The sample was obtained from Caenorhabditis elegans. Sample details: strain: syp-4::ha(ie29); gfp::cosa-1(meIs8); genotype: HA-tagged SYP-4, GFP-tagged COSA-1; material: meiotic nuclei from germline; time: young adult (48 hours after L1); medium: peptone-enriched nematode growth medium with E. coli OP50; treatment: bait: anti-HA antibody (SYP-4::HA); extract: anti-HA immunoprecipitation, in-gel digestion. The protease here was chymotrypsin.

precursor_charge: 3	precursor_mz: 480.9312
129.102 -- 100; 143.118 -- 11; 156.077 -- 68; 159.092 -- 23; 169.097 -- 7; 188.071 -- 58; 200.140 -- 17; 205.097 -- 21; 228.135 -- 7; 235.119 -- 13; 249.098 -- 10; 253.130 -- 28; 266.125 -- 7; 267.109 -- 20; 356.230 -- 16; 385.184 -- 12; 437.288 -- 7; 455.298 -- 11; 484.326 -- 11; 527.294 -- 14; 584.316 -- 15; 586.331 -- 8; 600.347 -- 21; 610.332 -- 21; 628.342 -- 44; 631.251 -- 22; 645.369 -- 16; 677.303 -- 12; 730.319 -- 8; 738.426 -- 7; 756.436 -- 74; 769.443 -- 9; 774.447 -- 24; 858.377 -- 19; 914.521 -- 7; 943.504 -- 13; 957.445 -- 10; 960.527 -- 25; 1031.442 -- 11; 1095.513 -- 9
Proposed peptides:
#1 KGVAKVGAVDMTQH, 0.90
Formula: C61H105N19O19S | Monoisotopic mass: 1439.7555 Da | Cleavages seen: 7 of 13 | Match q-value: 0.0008 | Source protein: Protein disulfide-isomerase A6 homolog (pdi-6, Q11067) | Observed mass: 1439.772 Da | Specificity: one end was not made by the enzyme | Order not shown by the fragments: K1-A4, G7-A8, D10-M11, T12-Q13
What each peak is:
129.102 -- 100 none; 143.118 -- 11 none; 156.077 -- 68 y1; 159.092 -- 23 none; 169.097 -- 7 b2-NH3; 188.071 -- 58 none; 200.140 -- 17 none; 205.097 -- 21 none; 228.135 -- 7 internal GVA; 235.119 -- 13 none; 249.098 -- 10 none; 253.130 -- 28 none; 266.125 -- 7 y2-H2O; 267.109 -- 20 y2-NH3; 356.230 -- 16 b4; 385.184 -- 12 y3; 437.288 -- 7 none; 455.298 -- 11 none; 484.326 -- 11 b5; 527.294 -- 14 none; 584.316 -- 15 none; 586.331 -- 8 none; 600.347 -- 21 none; 610.332 -- 21 none; 628.342 -- 44 none; 631.251 -- 22 y5; 645.369 -- 16 none; 677.303 -- 12 none; 730.319 -- 8 y6; 738.426 -- 7 none; 756.436 -- 74 none; 769.443 -- 9 none; 774.447 -- 24 none; 858.377 -- 19 y8; 914.521 -- 7 none; 943.504 -- 13 none; 957.445 -- 10 y9; 960.527 -- 25 none; 1031.442 -- 11 none; 1095.513 -- 9 none